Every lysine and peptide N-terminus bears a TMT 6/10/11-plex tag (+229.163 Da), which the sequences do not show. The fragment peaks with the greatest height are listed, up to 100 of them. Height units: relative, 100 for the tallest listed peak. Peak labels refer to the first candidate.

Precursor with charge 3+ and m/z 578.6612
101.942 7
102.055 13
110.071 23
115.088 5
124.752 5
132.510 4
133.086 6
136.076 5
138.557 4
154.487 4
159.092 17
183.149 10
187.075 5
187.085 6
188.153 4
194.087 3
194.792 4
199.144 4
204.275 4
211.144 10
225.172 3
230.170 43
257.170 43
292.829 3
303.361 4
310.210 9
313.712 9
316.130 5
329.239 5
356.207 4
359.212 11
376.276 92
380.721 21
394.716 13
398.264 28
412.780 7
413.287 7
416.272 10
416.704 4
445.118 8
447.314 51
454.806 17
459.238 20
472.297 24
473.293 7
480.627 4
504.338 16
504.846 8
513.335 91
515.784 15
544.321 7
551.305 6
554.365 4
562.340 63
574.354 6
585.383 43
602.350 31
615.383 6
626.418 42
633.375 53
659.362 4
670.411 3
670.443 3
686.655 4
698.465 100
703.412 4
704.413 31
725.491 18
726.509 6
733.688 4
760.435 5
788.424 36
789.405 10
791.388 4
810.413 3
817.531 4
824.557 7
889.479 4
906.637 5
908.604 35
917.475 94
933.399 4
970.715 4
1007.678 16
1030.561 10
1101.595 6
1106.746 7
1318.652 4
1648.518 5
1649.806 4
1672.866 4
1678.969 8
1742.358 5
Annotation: 102.055: Imm-E, 159.092: Imm-W, 230.170: intact tag, 329.239: b1, 376.276: y1, 398.264: b2-H2O, 416.272: b2, 447.314: y2, 562.340: y3, 574.354: a3, 602.350: b3, 633.375: y4, 704.413: y5, 760.435: a4, 788.424: b4, 889.479: a5, 917.475: b5, 1030.561: b6, 1101.595: b7
Candidate: VSWWELAADAK (99%)
Mods: only the fixed ones; Formula: C76[13C]8H126N16[15N]2O21; Theoretical neutral mass: 1732.9554 Da; Precursor mass error: +3.7 ppm; Backbone bonds with an ion: 10 of 10; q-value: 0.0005; Observed mass: 1732.962 Da; Order taken from the database: none

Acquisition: Digestion protease: trypsin. Peptide fragmentation: HCD.